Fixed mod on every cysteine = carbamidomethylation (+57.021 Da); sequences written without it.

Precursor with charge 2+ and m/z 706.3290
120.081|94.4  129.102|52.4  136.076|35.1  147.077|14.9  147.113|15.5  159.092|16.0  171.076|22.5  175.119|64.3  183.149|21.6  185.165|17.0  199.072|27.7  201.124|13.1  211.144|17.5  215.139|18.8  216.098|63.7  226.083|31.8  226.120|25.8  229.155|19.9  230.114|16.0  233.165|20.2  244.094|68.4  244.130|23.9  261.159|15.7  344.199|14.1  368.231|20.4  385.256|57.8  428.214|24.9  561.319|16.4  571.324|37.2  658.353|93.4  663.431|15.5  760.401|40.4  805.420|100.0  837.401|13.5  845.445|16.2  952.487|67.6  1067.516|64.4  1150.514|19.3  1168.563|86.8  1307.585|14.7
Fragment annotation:
m/z 120.08: F immonium
m/z 175.12: y1
m/z 183.15: int(PL-CO)
m/z 211.14: int(PL)
m/z 216.10: a2
m/z 226.08: b2-H2O
m/z 244.09: b2
m/z 368.23: y3-NH3
m/z 385.26: y3
m/z 571.32: y5
m/z 658.35: y6
m/z 805.42: y7
m/z 952.49: y8
m/z 1067.52: y9
m/z 1168.56: y10
Best match: NETDFFSGEPLR
Match confidence: 0.99
PTMs: none
Formula: C62H90N16O22
Theoretical neutral mass: 1410.6416 Da
Measured neutral mass: 1410.643 Da
Residues whose order the peaks leave open: N1-E2, G8-E9, P10-L11

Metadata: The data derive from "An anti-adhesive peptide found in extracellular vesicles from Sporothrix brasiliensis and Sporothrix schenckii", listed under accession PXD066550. This one is from Sporothrix sp. The protease here was trypsin. Precursors were fragmented using HCD; instrument: Orbitrap Exploris 480.